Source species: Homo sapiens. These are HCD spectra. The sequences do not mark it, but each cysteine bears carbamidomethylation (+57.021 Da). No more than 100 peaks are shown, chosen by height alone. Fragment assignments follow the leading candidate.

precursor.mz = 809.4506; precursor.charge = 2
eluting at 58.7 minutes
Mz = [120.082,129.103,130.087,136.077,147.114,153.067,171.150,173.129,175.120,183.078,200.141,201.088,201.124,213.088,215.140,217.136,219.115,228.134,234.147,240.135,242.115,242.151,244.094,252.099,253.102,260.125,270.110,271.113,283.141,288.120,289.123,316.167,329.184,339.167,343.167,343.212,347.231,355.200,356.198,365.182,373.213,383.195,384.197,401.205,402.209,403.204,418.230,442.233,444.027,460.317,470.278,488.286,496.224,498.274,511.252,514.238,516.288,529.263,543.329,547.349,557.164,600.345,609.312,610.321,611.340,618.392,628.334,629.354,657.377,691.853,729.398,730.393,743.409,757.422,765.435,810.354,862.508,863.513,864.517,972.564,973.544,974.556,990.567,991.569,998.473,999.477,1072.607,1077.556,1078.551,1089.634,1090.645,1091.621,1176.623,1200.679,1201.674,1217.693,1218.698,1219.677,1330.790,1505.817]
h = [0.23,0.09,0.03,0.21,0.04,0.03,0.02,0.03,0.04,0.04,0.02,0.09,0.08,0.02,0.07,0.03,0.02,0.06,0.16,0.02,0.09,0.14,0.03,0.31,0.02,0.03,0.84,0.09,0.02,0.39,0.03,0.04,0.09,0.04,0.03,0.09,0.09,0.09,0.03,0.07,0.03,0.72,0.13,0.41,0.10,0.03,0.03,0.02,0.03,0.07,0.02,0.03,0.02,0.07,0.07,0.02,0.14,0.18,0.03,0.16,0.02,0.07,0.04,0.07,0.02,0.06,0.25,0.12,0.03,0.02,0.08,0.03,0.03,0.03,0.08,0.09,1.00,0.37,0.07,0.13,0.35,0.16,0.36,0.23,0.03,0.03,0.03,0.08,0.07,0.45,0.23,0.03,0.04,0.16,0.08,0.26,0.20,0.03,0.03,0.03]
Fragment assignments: y1 +K 147.114, y2 +S 234.147, y3 +I 347.231, y4 +L 460.317, y5 +S 547.349, y6 +A 618.392, y8 +PF 862.508, y9 +Q 990.567, y10 +V 1089.634, y11 +Q 1217.693, y12 +L 1330.790, b2 +(ac)-GT 201.088, b3 +S 288.120, b4 +L 401.205, b5 +Q 529.263, b6 +V 628.334, y1-H2O 129.103, y1-NH3 130.087, y9-H2O 972.564, y9-NH3 973.544, y10-NH3 1072.607, y11-NH3 1200.679, y11-H2O(2+) 600.345, y12-NH3(2+) 657.377, b2-H2O 183.078, b3-H2O 270.110, b4-H2O 383.195, b5-H2O 511.252, b6-H2O 610.321, a3 260.125, a4 373.213, internal SL-CO 173.129, internal QV-CO 200.141, internal SL 201.124, internal FA 219.115, internal QV 228.134, internal LQ 242.151, internal PFA 316.167, internal SLQ 329.184, internal QVQ 356.198, internal PFASL 516.288, F immonium 120.082, b3-H2O+i 271.113, b3+i 289.123, b4-H2O+i 384.197, b4+i 402.209, y8+i 863.513, y8+2i 864.517, y9+i 991.569, y10+i 1090.645, y11-NH3+i 1201.674, y11+i 1218.698
Best hit: (ac)-GTSLQVQPFASLISK (0.99)
Molecular formula: C73H120N18O23; Error: +5.7 ppm; Bond coverage: 12 of 14; Protein match: NAD-dependent protein deacetylase sirtuin-2 (SIRT2, Q8IXJ6)